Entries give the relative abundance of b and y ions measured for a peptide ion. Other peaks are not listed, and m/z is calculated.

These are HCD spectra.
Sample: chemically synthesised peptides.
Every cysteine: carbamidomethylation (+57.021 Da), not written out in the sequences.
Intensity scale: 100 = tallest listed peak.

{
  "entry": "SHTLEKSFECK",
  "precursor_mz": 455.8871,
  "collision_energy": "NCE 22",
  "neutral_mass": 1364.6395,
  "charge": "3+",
  "peakList": [[927.424, 2, "y7"], [798.381, 4, "y6"], [696.367, 7, "b6"], [670.286, 28, "y5"], [639.811, 3, "y10²⁺"], [610.274, 7, "b10²⁺"], [583.254, 14, "y4"], [571.282, 100, "y9²⁺"], [568.273, 18, "b5"], [530.259, 9, "b9²⁺"], [520.758, 11, "y8²⁺"], [465.738, 3, "b8²⁺"], [464.216, 4, "y7²⁺"], [439.230, 5, "b4"], [436.186, 10, "y3"], [399.694, 9, "y6²⁺"], [392.203, 7, "b7²⁺"], [348.687, 2, "b6²⁺"], [335.647, 11, "y5²⁺"], [326.146, 9, "b3"], [307.143, 15, "y2"], [292.131, 1, "y4²⁺"], [225.098, 50, "b2"], [147.113, 4, "y1"]]
}

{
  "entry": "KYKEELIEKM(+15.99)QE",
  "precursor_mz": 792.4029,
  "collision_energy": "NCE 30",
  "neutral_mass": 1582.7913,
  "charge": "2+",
  "peakList": [[1455.704, 10, "y11"], [1308.687, 12, "b10"], [1292.640, 21, "y10"], [1164.545, 27, "y9"], [1161.651, 58, "b9"], [1035.503, 25, "y8"], [1033.556, 75, "b8"], [906.460, 31, "y7"], [904.514, 100, "b7"], [793.376, 46, "y6"], [791.430, 67, "b6"], [728.355, 48, "y11²⁺"], [718.876, 96, "b11²⁺"], [680.292, 82, "y5"], [678.346, 48, "b5"], [654.847, 40, "b10²⁺"], [646.824, 58, "y10²⁺"], [581.329, 13, "b9²⁺"], [551.249, 72, "y4"], [549.303, 24, "b4"], [518.255, 3, "y8²⁺"], [423.154, 76, "y3"], [420.261, 43, "b3"], [292.166, 63, "b2"], [276.119, 28, "y2"], [148.060, 6, "y1"]]
}

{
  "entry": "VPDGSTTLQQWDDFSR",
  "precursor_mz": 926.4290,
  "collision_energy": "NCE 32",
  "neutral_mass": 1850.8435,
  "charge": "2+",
  "peakList": [[1752.782, 4, "y15"], [1655.730, 39, "y14"], [1540.703, 30, "y13"], [1483.681, 17, "y12"], [1396.649, 34, "y11"], [1295.601, 54, "y10"], [1213.585, 3, "b11"], [1194.554, 60, "y9"], [1081.470, 84, "y8"], [1027.505, 6, "b10"], [953.411, 60, "y7"], [899.447, 9, "b9"], [876.895, 100, "y15²⁺"], [828.368, 4, "y14²⁺"], [825.353, 70, "y6"], [771.388, 6, "b8"], [770.855, 4, "y13²⁺"], [658.304, 7, "b7"], [639.273, 35, "y5"], [557.257, 6, "b6"], [524.246, 53, "y4"], [456.209, 11, "b5"], [409.219, 62, "y3"], [369.177, 15, "b4"], [312.155, 15, "b3"], [262.151, 18, "y2"], [197.128, 18, "b2"], [175.119, 30, "y1"]]
}

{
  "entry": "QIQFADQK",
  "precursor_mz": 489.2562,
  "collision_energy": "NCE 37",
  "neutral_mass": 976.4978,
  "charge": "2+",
  "peakList": [[736.362, 23, "y6"], [608.304, 69, "y5"], [461.235, 71, "y4"], [390.198, 46, "y3"], [370.208, 4, "b3"], [275.171, 100, "y2"], [242.150, 25, "b2"], [147.113, 52, "y1"]]
}